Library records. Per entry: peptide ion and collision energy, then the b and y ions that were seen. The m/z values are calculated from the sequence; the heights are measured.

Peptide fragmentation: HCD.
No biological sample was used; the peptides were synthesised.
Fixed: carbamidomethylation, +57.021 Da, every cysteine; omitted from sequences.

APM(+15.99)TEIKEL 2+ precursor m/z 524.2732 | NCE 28
132.102 : 55 y1
169.097 : 99 b2
261.145 : 66 y2
316.133 : 20 b3
389.239 : 122 y3
417.180 : 27 b4
440.228 : 53 y7(2+)
458.726 : 187 b8(2+)
488.755 : 999 y8(2+)
502.324 : 80 y4
546.223 : 103 b5
631.366 : 37 y5
659.307 : 140 b6
732.414 : 159 y6
787.402 : 65 b7
879.449 : 176 y7
916.444 : 35 b8
976.502 : 30 y8

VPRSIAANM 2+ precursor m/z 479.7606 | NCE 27
150.058 : 462 y1
197.128 : 18 b2
264.101 : 352 y2
312.695 : 49 b6(2+)
335.138 : 41 y3
348.214 : 42 b7(2+)
353.230 : 18 b3
405.235 : 92 b8(2+)
406.175 : 18 y4
430.226 : 39 y8(2+)
440.262 : 11 b4
553.346 : 165 b5
624.383 : 471 b6
695.420 : 999 b7
762.393 : 41 y7
809.463 : 851 b8
859.445 : 155 y8

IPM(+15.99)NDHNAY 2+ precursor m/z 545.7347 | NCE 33
182.081 : 147 y1
211.144 : 56 b2
253.118 : 90 y2
362.658 : 106 b6(2+)
367.149 : 61 y6(2+)
419.679 : 376 b7(2+)
440.666 : 9 y7(2+)
455.198 : 131 b8(2+)
489.193 : 999 y8(2+)
504.220 : 73 y4
587.249 : 24 b5
619.247 : 23 y5
724.308 : 89 b6
733.290 : 129 y6
838.351 : 25 b7
880.325 : 147 y7
909.388 : 10 b8
977.378 : 200 y8

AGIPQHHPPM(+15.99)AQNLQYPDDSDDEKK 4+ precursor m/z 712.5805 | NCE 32
129.066 : 11 b2
147.113 : 42 y1
242.150 : 47 b3
275.208 : 53 y2
361.172 : 10 y6(2+)
404.250 : 41 y3
418.685 : 13 y7(2+)
427.877 : 22 b12(3+)
465.891 : 68 b13(3+)
503.586 : 42 b14(3+)
519.277 : 61 y4
524.725 : 410 y9(2+)
541.764 : 17 b10(2+)
577.282 : 60 b11(2+)
604.320 : 17 b6
606.257 : 103 y10(2+)
634.304 : 147 y5
641.311 : 204 b12(2+)
671.320 : 11 b18(3+)
698.333 : 999 b13(2+)
721.336 : 82 y6
741.379 : 200 b7
754.875 : 360 b14(2+)
818.904 : 342 b15(2+)
836.363 : 123 y7
900.436 : 71 b16(2+)
951.390 : 149 y8
1048.443 : 702 y9
1053.968 : 14 y18(2+)
1082.520 : 12 b10
1211.506 : 138 y10

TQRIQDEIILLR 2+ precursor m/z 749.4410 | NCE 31
175.119 : 667 y1
230.114 : 164 b2
288.203 : 94 y2
386.215 : 140 b3
401.287 : 115 y3
436.217 : 44 b7(2+)
492.759 : 134 b8(2+)
499.299 : 47 b4
514.371 : 79 y4
549.301 : 122 b9(2+)
605.843 : 43 b10(2+)
627.357 : 45 b5
627.455 : 213 y5
634.888 : 95 y10(2+)
698.917 : 89 y11(2+)
742.384 : 961 b6
756.498 : 999 y6
871.427 : 180 b7
984.511 : 236 b8
999.583 : 207 y8
1097.595 : 267 b9
1112.667 : 297 y9
1210.679 : 207 b10
1323.763 : 255 b11

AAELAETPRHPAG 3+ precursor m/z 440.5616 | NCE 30
143.081 : 853 b2
147.076 : 30 y2
244.129 : 999 y3
272.124 : 226 b3
317.675 : 97 y6(2+)
368.198 : 235 y7(2+)
381.188 : 50 y4
385.208 : 70 b4
432.720 : 162 y8(2+)
468.238 : 795 y9(2+)
524.780 : 572 y10(2+)
537.289 : 47 y5
538.778 : 21 b10(2+)
587.304 : 21 b11(2+)
589.302 : 286 y11(2+)
624.820 : 121 y12(2+)
634.342 : 788 y6
735.390 : 451 y7
864.432 : 414 y8
935.469 : 624 y9
1048.553 : 52 y10

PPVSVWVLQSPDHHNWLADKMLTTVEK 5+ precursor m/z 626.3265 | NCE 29
147.113 : 266 y1
195.113 : 44 b2
276.155 : 112 y2
294.181 : 214 b3
375.224 : 44 y3
381.213 : 122 b4
411.225 : 44 y7(2+)
475.273 : 91 y8(2+)
480.282 : 580 b5
532.786 : 50 y9(2+)
562.628 : 52 y14(3+)
568.305 : 128 y10(2+)
577.319 : 159 y5
608.314 : 372 y15(3+)
624.847 : 152 y11(2+)
646.656 : 151 y16(3+)
666.361 : 999 b6
679.007 : 430 y17(3+)
690.403 : 147 y6
708.018 : 768 y18(3+)
750.704 : 319 y19(3+)
765.429 : 999 b7
788.399 : 503 y20(3+)
790.404 : 75 b14(2+)
821.421 : 373 y21(3+)
821.444 : 373 y7
843.438 : 136 y14(2+)
847.426 : 228 b15(2+)
878.513 : 161 b8
969.481 : 88 y16(2+)
1018.007 : 174 y17(2+)
1061.523 : 113 y18(2+)
1135.603 : 102 y10

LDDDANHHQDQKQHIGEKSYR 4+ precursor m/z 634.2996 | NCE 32
175.119 : 40 y1
229.118 : 187 b2
344.145 : 26 b3
370.190 : 27 y6(2+)
425.214 : 21 y3
426.732 : 69 y7(2+)
459.172 : 20 b4
495.262 : 103 y8(2+)
553.309 : 46 y4
559.291 : 24 y9(2+)
561.580 : 21 b14(3+)
581.231 : 22 b10(2+)
585.296 : 52 y14(3+)
599.275 : 50 b15(3+)
623.339 : 26 y10(2+)
630.982 : 123 y15(3+)
668.996 : 57 y16(3+)
682.352 : 24 y5
687.368 : 125 y11(2+)
692.675 : 196 y17(3+)
731.018 : 156 y18(3+)
739.373 : 320 y6
744.881 : 65 y12(2+)
769.360 : 710 y19(3+)
807.702 : 999 y20(3+)
808.911 : 83 y13(2+)
841.867 : 105 b14(2+)
852.457 : 120 y7
877.440 : 181 y14(2+)
918.370 : 23 b8
945.970 : 32 y15(2+)
989.516 : 83 y8
1117.575 : 19 y9
1161.456 : 15 b10

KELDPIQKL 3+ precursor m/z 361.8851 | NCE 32
132.102 : 160 y1
258.145 : 237 b2
260.197 : 277 y2
299.700 : 92 y5(2+)
371.229 : 999 b3
388.255 : 164 y3
486.256 : 784 b4
501.340 : 93 y4
583.309 : 201 b5
598.392 : 30 y5

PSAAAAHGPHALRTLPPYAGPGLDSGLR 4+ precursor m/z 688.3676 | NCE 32
175.119 : 262 y1
185.092 : 411 b2
256.129 : 174 b3
288.203 : 64 y2
327.166 : 135 b4
332.164 : 54 b8(2+)
345.224 : 52 y3
398.203 : 101 b5
407.725 : 999 y8(2+)
432.257 : 610 y4
436.235 : 346 y9(2+)
449.220 : 33 b10(2+)
469.241 : 87 b6
471.754 : 36 y10(2+)
484.600 : 269 b15(3+)
516.951 : 902 b16(3+)
547.283 : 560 y5
549.302 : 253 b17(3+)
603.657 : 168 b18(3+)
606.299 : 146 b7
627.336 : 243 b19(3+)
646.343 : 144 b20(3+)
650.338 : 413 y13(2+)
660.367 : 269 y6
663.321 : 103 b8
664.366 : 184 y19(3+)
669.855 : 57 b14(2+)
717.389 : 661 y7
726.397 : 423 b15(2+)
735.396 : 44 b23(3+)
760.374 : 58 b9
761.410 : 161 y22(3+)
774.923 : 149 b16(2+)
785.089 : 69 y23(3+)
808.768 : 86 y24(3+)
814.442 : 591 y8
823.450 : 69 b17(2+)
832.447 : 184 y25(3+)
856.126 : 247 y26(3+)
871.463 : 569 y9
885.137 : 364 y27(3+)
904.981 : 328 b18(2+)
927.515 : 117 y18(2+)
940.500 : 239 b19(2+)
942.500 : 357 y10
969.011 : 370 b20(2+)
1044.571 : 91 y20(2+)
1073.082 : 184 y21(2+)
1105.564 : 95 y11
1141.611 : 77 y22(2+)
1202.616 : 106 y12
1203.619 : 68 b25(2+)
1299.669 : 135 y13
1451.787 : 61 b15

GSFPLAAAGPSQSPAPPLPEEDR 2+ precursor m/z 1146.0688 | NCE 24
175.119 : 59 y1
290.146 : 38 y2
292.129 : 10 b3
389.182 : 47 b4
419.188 : 33 y3
502.266 : 46 b5
548.231 : 18 y4
573.303 : 128 b6
644.340 : 200 b7
645.284 : 560 y5
715.377 : 221 b8
758.368 : 22 y6
760.373 : 38 y14(2+)
772.399 : 165 b9
788.884 : 69 y15(2+)
824.402 : 56 y16(2+)
855.421 : 78 y7
859.921 : 72 y17(2+)
895.439 : 93 y18(2+)
952.473 : 999 y8
956.484 : 33 b11
1000.508 : 711 y20(2+)
1023.511 : 35 y9
1074.042 : 125 y21(2+)
1084.542 : 94 b12
1120.563 : 363 y10
1171.574 : 164 b13
1207.595 : 220 y11
1268.627 : 14 b14
1335.654 : 34 y12
1339.664 : 370 b15
1422.686 : 28 y13
1436.717 : 19 b16
1519.739 : 337 y14
1576.760 : 555 y15
1646.854 : 145 b18
1647.797 : 392 y16
1718.834 : 174 y17
1789.871 : 49 y18
1902.956 : 9 y19

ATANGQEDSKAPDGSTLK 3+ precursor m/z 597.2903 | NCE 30
147.113 : 161 y1
173.092 : 380 b2
244.129 : 36 b3
260.197 : 35 y2
358.172 : 22 b4
359.193 : 127 y7(2+)
361.245 : 23 y3
502.275 : 404 y10(2+)
505.298 : 129 y5
543.252 : 16 b6
559.788 : 72 y11(2+)
620.325 : 28 y6
624.309 : 111 y12(2+)
688.339 : 72 y13(2+)
716.849 : 510 y14(2+)
717.378 : 590 y7
773.871 : 661 y15(2+)
788.415 : 149 y8
809.389 : 999 y16(2+)
859.913 : 111 y17(2+)
916.510 : 32 y9
1118.569 : 36 y11
1247.611 : 28 y12

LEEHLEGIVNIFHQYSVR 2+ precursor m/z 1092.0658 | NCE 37
175.119 : 294 y1
243.134 : 186 b2
274.187 : 51 y2
361.219 : 155 y3
372.177 : 39 b3
509.235 : 958 b4
524.283 : 197 y4
622.320 : 480 b5
652.341 : 288 y5
751.362 : 280 b6
781.410 : 62 y13(2+)
789.400 : 349 y6
808.384 : 325 b7
906.481 : 77 y15(2+)
921.468 : 205 b8
936.469 : 489 y7
1020.536 : 47 b9
1049.553 : 270 y8
1134.579 : 67 b10
1163.596 : 638 y9
1247.663 : 77 b11
1262.664 : 796 y10
1375.748 : 186 y11
1432.770 : 999 y12
1561.812 : 814 y13
1674.896 : 257 y14